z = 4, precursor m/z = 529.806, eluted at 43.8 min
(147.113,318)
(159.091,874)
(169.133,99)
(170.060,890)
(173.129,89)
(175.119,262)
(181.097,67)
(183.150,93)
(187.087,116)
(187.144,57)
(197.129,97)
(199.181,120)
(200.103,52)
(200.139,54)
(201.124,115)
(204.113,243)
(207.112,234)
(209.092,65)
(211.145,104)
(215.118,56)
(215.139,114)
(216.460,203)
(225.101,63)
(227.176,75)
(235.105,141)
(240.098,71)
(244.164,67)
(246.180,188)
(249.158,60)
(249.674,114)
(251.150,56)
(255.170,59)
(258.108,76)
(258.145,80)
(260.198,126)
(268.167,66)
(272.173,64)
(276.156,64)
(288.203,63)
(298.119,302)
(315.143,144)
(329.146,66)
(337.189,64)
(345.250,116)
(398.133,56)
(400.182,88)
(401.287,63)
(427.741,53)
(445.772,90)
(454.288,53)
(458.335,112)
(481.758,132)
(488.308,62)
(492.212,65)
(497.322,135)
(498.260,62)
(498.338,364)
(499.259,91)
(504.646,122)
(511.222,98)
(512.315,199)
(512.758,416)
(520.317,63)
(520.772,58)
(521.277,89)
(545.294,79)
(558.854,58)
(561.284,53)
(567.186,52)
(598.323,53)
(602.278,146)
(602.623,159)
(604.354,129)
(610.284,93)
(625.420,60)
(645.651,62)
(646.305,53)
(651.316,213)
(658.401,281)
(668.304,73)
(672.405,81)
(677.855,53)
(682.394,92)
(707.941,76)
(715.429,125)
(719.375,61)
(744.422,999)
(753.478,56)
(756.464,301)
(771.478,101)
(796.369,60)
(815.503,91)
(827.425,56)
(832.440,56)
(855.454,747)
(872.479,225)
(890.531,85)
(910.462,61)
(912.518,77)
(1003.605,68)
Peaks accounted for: y1 175.119; a2 207.112; b2 235.105; y4 2+ 249.158; y2 272.173; y7 2+ 445.772; b4 492.212; y4 497.322; y13 3+ 504.646; y9 2+ 558.854; y5 625.420; y11 2+ 658.401; y12 2+ 707.941; y6 753.478; y13 2+ 756.464; y7 890.531; y8 1003.605
First choice: YAEQLPVAQIIHQKPKPR, 99%
Mods: none
Chemical formula: C97H158N28O25
Share of listed intensity explained: 15%
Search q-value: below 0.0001
Source protein: GPI-anchor transamidase (Pigk, Q9CXY9)
Protein positions: 345-362
Neutral mass: 2115.195 Da
Residues the ladder does not order: Y1-A2, E3-Q4, A8-Q9, P15-K16

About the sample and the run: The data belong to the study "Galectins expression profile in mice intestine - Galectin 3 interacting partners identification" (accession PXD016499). The sample comes from Mus musculus. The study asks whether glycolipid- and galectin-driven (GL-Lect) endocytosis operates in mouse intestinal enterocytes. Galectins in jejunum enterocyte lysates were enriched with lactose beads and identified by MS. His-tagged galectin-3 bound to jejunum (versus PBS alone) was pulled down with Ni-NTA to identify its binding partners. Conditions of this sample: strain: C57BL/6; material: jejunum enterocytes. Proteins were digested with trypsin. Fragmentation | HCD.